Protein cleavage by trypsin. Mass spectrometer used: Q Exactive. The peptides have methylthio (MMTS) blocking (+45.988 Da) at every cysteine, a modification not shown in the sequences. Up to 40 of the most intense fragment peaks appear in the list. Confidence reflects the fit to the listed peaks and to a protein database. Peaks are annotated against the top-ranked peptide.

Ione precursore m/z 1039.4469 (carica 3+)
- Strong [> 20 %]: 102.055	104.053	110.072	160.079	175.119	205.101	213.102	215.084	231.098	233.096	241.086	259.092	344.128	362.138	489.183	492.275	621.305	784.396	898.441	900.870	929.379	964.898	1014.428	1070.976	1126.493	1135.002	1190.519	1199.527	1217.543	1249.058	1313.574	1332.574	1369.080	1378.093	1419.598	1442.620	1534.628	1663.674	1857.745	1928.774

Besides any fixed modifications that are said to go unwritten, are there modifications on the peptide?
Yes. Mods: deamidation on N17.

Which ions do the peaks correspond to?
immonium E at 102.055 | immonium M at 104.053 | immonium H at 110.072 | y1 at 175.119 | a2 at 205.101 | b2-H2O at 215.084 | internal TE at 231.098 | b2 at 233.096 | internal EE at 259.092 | b3-H2O at 344.128 | b3 at 362.138 | internal TEEE at 489.183 | y6 at 784.396 | y7 at 898.441 | y15(2+) at 900.870 | y16(2+) at 929.379 | y17(2+) at 964.898 | y18(2+) at 1014.428 | y19(2+) at 1070.976 | y20-NH3(2+) at 1126.493 | y20(2+) at 1135.002 | y21-H2O(2+) at 1190.519 | y21(2+) at 1199.527 | y10 at 1217.543 | y22(2+) at 1249.058 | y23(2+) at 1313.574 | y11 at 1332.574 | y24(2+) at 1378.093 | y12 at 1419.598 | y25(2+) at 1442.620 | y13 at 1534.628 | y14 at 1663.674 | y16 at 1857.745 | y17 at 1928.774

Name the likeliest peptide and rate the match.
  MTEEEVEQLVAGHEDSN[Deamidated]GCINYEAFVR 0.99

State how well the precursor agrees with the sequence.
Error -0.7 ppm vs. calculated m/z 1039.4476.

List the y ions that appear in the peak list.
y1, y6, y7, y10, y11, y12, y13, y14, y15, y16, y17, y18, y19, y20, y21, y22, y23, y24 and y25.

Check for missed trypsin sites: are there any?
No missed cleavages.